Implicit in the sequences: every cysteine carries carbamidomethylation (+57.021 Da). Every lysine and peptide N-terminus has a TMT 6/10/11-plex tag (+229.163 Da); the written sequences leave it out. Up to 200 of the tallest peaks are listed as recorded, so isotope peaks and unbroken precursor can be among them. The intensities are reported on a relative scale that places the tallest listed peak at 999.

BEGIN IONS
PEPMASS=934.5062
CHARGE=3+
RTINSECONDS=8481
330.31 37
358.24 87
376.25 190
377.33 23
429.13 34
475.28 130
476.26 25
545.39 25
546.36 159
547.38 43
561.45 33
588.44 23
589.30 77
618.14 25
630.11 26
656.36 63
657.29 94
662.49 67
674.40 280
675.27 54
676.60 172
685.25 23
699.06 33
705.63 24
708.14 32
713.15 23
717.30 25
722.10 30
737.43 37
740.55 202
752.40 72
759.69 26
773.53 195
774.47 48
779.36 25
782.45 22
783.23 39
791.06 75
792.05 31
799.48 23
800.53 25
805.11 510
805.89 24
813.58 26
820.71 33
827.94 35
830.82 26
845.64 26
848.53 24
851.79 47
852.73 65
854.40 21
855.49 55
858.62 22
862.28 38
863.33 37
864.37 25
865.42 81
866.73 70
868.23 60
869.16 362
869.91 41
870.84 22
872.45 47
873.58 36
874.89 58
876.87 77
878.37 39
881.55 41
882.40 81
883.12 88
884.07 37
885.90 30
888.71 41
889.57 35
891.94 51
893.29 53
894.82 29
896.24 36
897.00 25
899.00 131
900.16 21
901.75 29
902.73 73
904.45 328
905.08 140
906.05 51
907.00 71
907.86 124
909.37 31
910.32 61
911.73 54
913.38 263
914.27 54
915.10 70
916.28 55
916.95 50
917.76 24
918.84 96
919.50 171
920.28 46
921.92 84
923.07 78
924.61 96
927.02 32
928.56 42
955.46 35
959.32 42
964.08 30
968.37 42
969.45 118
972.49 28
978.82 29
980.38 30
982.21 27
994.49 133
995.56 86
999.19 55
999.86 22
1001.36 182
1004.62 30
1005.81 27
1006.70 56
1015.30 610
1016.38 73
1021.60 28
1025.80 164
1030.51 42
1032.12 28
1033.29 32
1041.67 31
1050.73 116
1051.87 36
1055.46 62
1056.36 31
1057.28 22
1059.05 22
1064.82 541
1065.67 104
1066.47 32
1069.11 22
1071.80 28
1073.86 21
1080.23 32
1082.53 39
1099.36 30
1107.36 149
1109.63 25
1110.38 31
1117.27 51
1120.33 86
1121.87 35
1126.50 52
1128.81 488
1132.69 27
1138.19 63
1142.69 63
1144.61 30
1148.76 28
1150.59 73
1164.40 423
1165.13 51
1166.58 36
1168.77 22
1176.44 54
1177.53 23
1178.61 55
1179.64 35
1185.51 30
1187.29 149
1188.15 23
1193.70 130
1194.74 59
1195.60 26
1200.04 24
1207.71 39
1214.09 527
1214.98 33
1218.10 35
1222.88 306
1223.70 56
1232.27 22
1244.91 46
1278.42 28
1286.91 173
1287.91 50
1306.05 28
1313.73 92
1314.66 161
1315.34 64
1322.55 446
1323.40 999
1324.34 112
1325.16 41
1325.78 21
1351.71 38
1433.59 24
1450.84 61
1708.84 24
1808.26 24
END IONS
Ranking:
* QACYIEKQEQEYVQAVK: confident
Monoisotopic mass: 2800.5038 Da
Mass error: -2.5 ppm
Intensity explained: 47%
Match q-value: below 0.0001
Labelled peaks: 1015.30 = b12^2; 1064.82 = b13^2; 1214.09 = b16^2; 805.11 = b9^2; 1128.81 = b14^2; 1322.55 = y9; 1164.40 = b15^2; 869.16 = b10^2; 904.45 = y11^2; 1222.88 = y16^2; 674.40 = y4; 740.55 = b8^2; 773.53 = y5; 376.25 = y1; 676.60 = b7^2; 919.50 = y6-NH3; 1025.80 = y13^2; 546.36 = y3; 1107.36 = y14^2; 1187.29 = y15^2; 994.49 = b6; 475.28 = y2; 1193.70 = y8; 969.45 = y12^2; 924.61 = b11-H2O^2; 358.24 = b1; 995.56 = b6 M+1; 865.42 = b5; 589.30 = b3; 752.40 = b4; 1450.84 = y10; 1194.74 = y8 M+1; 675.27 = y4 M+1; 774.47 = y5 M+1; 547.38 = y3 M+1; 1351.71 = b7; 476.26 = y2 M+1; 377.33 = y1 M+1

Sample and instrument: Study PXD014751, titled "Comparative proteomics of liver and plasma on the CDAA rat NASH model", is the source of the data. The origin of the sample is Rattus norvegicus. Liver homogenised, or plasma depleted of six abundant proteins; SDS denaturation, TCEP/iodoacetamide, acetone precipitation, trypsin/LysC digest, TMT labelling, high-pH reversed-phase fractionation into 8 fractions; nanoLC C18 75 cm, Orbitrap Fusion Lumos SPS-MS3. Sample conditions: strain: Han Wistar (RjHan:WI); time: 12 weeks on diet; diet: CDAA and CSAA animals mixed in one TMT plex. The proteins underwent trypsin digestion. Acquisition details: instrument Orbitrap Fusion Lumos, fragmentation CID. MS2 resolution: low (0.5 m/z tolerance).